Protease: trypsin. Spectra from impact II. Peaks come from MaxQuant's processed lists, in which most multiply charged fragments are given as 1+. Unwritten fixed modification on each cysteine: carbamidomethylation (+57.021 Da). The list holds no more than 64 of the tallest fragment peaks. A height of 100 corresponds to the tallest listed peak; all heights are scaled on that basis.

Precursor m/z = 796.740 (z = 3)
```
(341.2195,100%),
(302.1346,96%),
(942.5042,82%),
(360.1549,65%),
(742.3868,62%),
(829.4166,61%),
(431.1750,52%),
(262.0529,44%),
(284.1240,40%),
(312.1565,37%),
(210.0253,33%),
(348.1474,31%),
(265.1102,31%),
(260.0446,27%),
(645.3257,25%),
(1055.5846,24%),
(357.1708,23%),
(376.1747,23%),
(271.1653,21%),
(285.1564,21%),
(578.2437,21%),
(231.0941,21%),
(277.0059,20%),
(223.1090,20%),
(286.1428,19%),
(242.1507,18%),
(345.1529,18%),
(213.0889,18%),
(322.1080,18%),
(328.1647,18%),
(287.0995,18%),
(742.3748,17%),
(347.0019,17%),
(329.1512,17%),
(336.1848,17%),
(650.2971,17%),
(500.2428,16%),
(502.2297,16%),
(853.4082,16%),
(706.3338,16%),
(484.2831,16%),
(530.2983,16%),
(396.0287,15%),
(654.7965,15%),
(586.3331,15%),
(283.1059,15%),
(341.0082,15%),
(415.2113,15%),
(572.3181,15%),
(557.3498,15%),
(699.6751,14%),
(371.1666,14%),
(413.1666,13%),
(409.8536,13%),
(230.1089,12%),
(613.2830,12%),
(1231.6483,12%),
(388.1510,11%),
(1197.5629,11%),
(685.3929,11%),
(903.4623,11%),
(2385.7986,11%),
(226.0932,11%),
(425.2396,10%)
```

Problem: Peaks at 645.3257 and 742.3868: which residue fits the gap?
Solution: The interval measures 97.0611 and matches proline (P), residue mass 97.0528.

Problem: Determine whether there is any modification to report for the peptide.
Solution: Yes, modified as follows: acetylation on the N-terminus.

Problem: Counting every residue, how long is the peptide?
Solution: 21 residues in total.

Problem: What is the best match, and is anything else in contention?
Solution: [Acetyl]-STAEFAQLLENSILSPDQNIR
Est. probability: 99%

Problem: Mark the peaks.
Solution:
213.09  b2-18
231.09  b2
284.12  b3-18
302.13  b3
413.17  b4-18
415.21  y7^2+
431.18  b4
530.30  y4
578.24  b5
645.33  y5
742.39  y6
829.42  y7
942.50  y8
1055.58  y9

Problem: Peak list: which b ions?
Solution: b2, b3, b4 and b5.

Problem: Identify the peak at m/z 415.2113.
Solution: The peak at m/z 415.2113 is y7^2+: the last 7 residues (SPDQNIR), charge 2+.

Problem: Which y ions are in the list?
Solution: y4, y5, y6, y7, y8 and y9.